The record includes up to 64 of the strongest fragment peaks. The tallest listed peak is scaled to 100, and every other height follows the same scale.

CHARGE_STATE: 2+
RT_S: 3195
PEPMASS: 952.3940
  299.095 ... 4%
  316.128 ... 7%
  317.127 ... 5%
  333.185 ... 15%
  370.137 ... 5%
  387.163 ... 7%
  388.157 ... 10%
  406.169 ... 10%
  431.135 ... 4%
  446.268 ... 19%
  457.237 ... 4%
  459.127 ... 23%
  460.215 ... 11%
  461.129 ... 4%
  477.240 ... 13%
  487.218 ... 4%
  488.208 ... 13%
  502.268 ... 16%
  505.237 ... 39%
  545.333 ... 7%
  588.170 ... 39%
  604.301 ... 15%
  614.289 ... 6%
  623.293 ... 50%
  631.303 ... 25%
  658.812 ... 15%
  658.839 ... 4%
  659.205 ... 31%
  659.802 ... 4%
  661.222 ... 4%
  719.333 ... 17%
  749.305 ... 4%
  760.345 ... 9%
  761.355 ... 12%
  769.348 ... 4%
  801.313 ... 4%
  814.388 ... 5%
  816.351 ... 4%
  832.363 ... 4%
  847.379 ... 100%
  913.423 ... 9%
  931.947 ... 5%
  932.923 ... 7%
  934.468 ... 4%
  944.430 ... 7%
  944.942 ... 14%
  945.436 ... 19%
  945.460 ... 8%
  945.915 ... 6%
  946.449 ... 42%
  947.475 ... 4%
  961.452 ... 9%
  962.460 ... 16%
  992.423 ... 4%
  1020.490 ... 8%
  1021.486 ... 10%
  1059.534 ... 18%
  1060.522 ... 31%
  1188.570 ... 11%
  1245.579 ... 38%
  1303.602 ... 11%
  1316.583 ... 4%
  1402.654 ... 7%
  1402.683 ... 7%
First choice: C[Pyro-carbamidomethyl]EWEAPEGC[Carbamidomethyl]EQVLTGR [40%]
Measured neutral mass: 1902.773 Da
Annotation:
333.185: y3
446.268: y4
545.333: y5
962.460: y8
1245.579: y11
623.293: y11^2+
658.812: y12^2+
459.127: b3
588.170: b4
659.205: b5
945.436: y8-NH3
614.289: y11-H2O^2+
431.135: a3
387.163: int(WEA)

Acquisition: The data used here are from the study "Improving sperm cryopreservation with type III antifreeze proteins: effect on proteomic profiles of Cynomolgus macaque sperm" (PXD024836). Sample conditions: organism: Macaca fascicularis; material: sperm. The protein sample was treated with trypsin for digestion. Spectra were acquired on timsTOF Pro.